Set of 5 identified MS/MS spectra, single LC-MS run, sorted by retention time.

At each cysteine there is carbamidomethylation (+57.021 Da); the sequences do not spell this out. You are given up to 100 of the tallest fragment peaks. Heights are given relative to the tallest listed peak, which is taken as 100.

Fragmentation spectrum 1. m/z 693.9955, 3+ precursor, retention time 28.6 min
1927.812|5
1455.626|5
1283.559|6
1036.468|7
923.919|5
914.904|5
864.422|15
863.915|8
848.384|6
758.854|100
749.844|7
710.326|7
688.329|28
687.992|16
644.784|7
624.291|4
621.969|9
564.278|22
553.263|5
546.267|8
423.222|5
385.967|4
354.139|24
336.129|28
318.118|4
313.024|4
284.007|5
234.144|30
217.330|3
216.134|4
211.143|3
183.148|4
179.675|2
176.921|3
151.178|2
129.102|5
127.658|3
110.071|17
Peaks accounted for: 234.144 -> y2 | 553.263 -> y5 | 624.291 -> y6 | 848.384 -> y8 | 1036.468 -> y10 | 710.326 -> y14++ | 758.854 -> y15++ | 863.915 -> y17++ | 621.969 -> y18+++ | 354.139 -> b3 | 564.278 -> b5 | 923.919 -> b18++ | 129.102 -> y1-H2O | 216.134 -> y2-H2O | 749.844 -> y15-H2O++ | 336.129 -> b3-H2O | 546.267 -> b5-H2O | 914.904 -> b18-H2O++ | 687.992 -> precursor-H2O+++ | 688.329 -> precursor-NH3+++ | 183.148 -> int(PL-CO) | 211.143 -> int(PL) | 110.071 -> immonium H | 864.422 -> y17++ iso1
Match: ESHPLPPSQASTSHAFGDSK 90%
Calculated mass: 2078.9657 Da
Precursor mass error: -0.5 ppm
Bonds covered: 9 of 19
Residues the ladder does not order: E1-S2, P4-L5, P7-A10, S11-T12, S13-H14, F16-D18, S19-K20

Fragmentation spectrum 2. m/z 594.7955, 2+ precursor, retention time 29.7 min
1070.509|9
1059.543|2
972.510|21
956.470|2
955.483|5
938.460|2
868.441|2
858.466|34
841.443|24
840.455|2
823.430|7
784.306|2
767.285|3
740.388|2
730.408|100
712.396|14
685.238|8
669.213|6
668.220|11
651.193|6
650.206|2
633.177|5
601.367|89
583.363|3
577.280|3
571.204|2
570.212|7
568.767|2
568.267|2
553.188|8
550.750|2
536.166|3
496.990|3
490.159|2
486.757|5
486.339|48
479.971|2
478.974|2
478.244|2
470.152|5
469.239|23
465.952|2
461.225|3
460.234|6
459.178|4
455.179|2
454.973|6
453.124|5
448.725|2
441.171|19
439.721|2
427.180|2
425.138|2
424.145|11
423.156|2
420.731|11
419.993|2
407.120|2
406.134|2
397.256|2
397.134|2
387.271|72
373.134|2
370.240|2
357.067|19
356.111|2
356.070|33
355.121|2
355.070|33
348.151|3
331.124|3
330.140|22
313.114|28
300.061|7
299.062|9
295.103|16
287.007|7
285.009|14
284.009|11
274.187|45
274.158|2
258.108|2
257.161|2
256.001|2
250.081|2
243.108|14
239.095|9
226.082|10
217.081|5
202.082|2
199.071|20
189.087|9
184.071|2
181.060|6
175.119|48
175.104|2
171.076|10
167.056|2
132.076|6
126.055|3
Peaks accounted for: 175.119 -> y1 | 274.187 -> y2 | 387.271 -> y3 | 486.339 -> y4 | 601.367 -> y5 | 730.408 -> y6 | 858.466 -> y7 | 972.510 -> y8 | 486.757 -> y8++ | 1059.543 -> y9 | 217.081 -> b2 | 331.124 -> b3 | 459.178 -> b4 | 257.161 -> y2-NH3 | 370.240 -> y3-NH3 | 712.396 -> y6-H2O | 840.455 -> y7-H2O | 841.443 -> y7-NH3 | 420.731 -> y7-H2O++ | 955.483 -> y8-NH3 | 478.244 -> y8-NH3++ | 199.071 -> b2-H2O | 313.114 -> b3-H2O | 441.171 -> b4-H2O | 570.212 -> b5-H2O | 685.238 -> b6-H2O | 784.306 -> b7-H2O | 189.087 -> a2 | 184.071 -> int(SN-H2O) | 202.082 -> int(SN) | 243.108 -> int(NQ) | 258.108 -> int(QE) | 330.140 -> int(SNQ) | 373.134 -> int(QED)
Match: ESNQEDVLVR 99%
Calculated mass: 1187.5782 Da
Precursor mass error: -1.5 ppm
Bonds covered: 9 of 9
Residues the ladder does not order: none

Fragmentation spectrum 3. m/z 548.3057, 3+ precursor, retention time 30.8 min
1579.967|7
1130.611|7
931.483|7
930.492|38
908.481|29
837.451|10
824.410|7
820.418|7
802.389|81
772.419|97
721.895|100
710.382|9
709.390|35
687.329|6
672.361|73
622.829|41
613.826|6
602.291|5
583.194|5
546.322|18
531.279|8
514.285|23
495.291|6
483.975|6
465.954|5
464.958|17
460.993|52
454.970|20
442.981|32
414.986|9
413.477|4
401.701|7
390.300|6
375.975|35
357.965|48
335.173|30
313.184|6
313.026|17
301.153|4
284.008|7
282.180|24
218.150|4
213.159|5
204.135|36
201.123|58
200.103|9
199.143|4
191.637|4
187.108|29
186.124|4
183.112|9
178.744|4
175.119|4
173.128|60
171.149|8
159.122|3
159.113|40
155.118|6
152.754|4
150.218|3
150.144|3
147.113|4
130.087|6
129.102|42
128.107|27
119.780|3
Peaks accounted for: 147.113 -> y1 | 204.135 -> y2 | 531.279 -> y5 | 802.389 -> y8 | 401.701 -> y8++ | 930.492 -> y9 | 1130.611 -> y11 | 622.829 -> y12++ | 672.361 -> y13++ | 721.895 -> y14++ | 772.419 -> y15++ | 201.123 -> b2 | 129.102 -> y1-H2O | 130.087 -> y1-NH3 | 186.124 -> y2-H2O | 187.108 -> y2-NH3 | 687.329 -> y7-H2O | 613.826 -> y12-H2O++ | 183.112 -> b2-H2O | 282.180 -> b3-H2O | 495.291 -> b5-H2O | 173.128 -> a2 | 171.149 -> int(VV-CO) | 199.143 -> int(VV) | 301.153 -> int(VNS)
Match: VTVVNSIKPSSPTEGK 99%
Calculated mass: 1641.8938 Da
Precursor mass error: +0.9 ppm
Bonds covered: 10 of 15
Residues the ladder does not order: S6-I7, P9-S11, P12-E14

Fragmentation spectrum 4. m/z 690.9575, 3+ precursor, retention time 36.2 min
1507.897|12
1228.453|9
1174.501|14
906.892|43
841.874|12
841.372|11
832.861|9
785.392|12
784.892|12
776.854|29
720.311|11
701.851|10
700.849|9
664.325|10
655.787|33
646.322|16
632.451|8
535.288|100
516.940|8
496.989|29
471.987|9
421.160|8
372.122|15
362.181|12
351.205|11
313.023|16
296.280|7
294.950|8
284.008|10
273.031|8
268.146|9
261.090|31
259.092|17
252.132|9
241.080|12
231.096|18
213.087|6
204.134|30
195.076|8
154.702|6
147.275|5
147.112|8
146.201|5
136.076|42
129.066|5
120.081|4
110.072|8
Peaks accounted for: 147.112 -> y1 | 204.134 -> y2 | 351.205 -> y3 | 535.288 -> y5 | 268.146 -> y5++ | 664.325 -> y6 | 655.787 -> y12++ | 720.311 -> y13++ | 776.854 -> y14++ | 841.372 -> y15++ | 906.892 -> y16++ | 259.092 -> b2 | 646.322 -> y6-H2O | 832.861 -> y15-NH3++ | 241.080 -> b2-H2O | 372.122 -> b3-H2O | 231.096 -> a2 | 261.090 -> int(EM) | 110.072 -> immonium H | 120.081 -> immonium F | 136.076 -> immonium Y | 841.874 -> y15++ iso1
Match: EEMELEHSDSGYEPSFGK 99%
Calculated mass: 2069.8524 Da
Precursor mass error: -0.8 ppm
Bonds covered: 10 of 17
Residues the ladder does not order: H7-Y12, P14-S15

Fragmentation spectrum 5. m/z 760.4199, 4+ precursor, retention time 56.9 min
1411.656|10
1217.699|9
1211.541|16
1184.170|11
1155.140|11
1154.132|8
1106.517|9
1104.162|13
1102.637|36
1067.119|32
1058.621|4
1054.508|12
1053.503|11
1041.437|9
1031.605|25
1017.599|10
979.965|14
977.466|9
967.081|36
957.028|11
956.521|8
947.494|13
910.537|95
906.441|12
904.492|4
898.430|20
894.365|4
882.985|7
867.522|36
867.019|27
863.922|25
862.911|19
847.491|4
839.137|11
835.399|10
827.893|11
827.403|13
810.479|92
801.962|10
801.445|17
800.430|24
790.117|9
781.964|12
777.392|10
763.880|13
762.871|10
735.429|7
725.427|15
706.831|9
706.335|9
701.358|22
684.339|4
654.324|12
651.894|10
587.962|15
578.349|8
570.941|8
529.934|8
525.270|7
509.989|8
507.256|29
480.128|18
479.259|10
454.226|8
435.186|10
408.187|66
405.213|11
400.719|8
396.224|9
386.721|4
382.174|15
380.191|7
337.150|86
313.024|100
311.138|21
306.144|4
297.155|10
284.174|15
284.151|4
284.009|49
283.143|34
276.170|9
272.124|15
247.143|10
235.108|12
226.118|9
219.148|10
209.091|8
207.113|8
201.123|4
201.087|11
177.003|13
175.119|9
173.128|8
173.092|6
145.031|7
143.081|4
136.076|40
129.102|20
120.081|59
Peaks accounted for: 175.119 -> y1 | 651.894 -> y10++ | 725.427 -> y11++ | 781.964 -> y12++ | 810.479 -> y13++ | 867.019 -> y14++ | 910.537 -> y15++ | 967.081 -> y16++ | 1031.605 -> y17++ | 1067.119 -> y18++ | 1102.637 -> y19++ | 735.429 -> y19+++ | 1184.170 -> y20++ | 525.270 -> b5 | 835.399 -> b7 | 906.441 -> b8 | 977.466 -> b9 | 1106.517 -> b10 | 801.962 -> y13-NH3++ | 209.091 -> b2-H2O | 337.150 -> b3-H2O | 408.187 -> b4-H2O | 507.256 -> b5-H2O | 654.324 -> b6-H2O | 143.081 -> int(AA) | 173.092 -> int(AE-CO) | 173.128 -> int(IS-CO) | 201.087 -> int(AE) | 201.123 -> int(IS) | 207.113 -> int(YA-CO) | 219.148 -> int(VF-CO) | 226.118 -> int(PQ) | 235.108 -> int(YA) | 247.143 -> int(VF) | 272.124 -> int(AAE) | 283.143 -> int(FY-CO) | 297.155 -> int(PQA) | 306.144 -> int(YAA) | 311.138 -> int(FY) | 382.174 -> int(FYA) | 396.224 -> int(PQAV) | 435.186 -> int(YAAE) | 120.081 -> immonium F | 136.076 -> immonium Y | 867.522 -> y14++ iso1
Match: EPQAVFYAAEISIGLFFLHKRGIIYR 99%
Calculated mass: 3037.6542 Da
Precursor mass error: -1.2 ppm
Bonds covered: 13 of 25
Residues the ladder does not order: E1-V5, F17-Y25

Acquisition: The biological material was derived from Homo sapiens. The protein sample was treated with trypsin for digestion. Fragmentation mode: HCD.